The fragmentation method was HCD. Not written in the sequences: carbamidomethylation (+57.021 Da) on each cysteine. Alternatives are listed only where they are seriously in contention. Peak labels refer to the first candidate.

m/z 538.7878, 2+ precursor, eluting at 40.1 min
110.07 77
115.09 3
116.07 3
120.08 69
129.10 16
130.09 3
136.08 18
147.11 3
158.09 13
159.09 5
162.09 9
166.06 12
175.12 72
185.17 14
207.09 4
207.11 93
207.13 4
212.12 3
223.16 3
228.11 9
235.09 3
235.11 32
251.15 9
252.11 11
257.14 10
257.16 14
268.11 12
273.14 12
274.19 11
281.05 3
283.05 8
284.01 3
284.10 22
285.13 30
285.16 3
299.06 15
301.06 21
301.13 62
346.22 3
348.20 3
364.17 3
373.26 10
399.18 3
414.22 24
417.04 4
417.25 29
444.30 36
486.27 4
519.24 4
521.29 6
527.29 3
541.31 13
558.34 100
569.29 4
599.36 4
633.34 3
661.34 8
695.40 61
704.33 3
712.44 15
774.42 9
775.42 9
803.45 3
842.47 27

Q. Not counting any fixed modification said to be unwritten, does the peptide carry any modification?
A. None to report.

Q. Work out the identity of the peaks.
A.
ion	m/z
y1	175.12
y2	274.19
y3	373.26
y4	444.30
y5	558.34
y6	695.40
y6^2	348.20
y7	842.47
b2	235.11
b4	519.24
y1-NH3	158.09
y2-NH3	257.16
y5-NH3	541.31
b3-H2O	364.17
a2	207.11
internal HN	252.11
internal FH-CO	257.14
internal FH	285.13
internal FHN	399.18
immonium H	110.07
immonium F	120.08

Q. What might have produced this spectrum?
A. SFFHNAVVR
ID confidence: secure
Runners-up: none close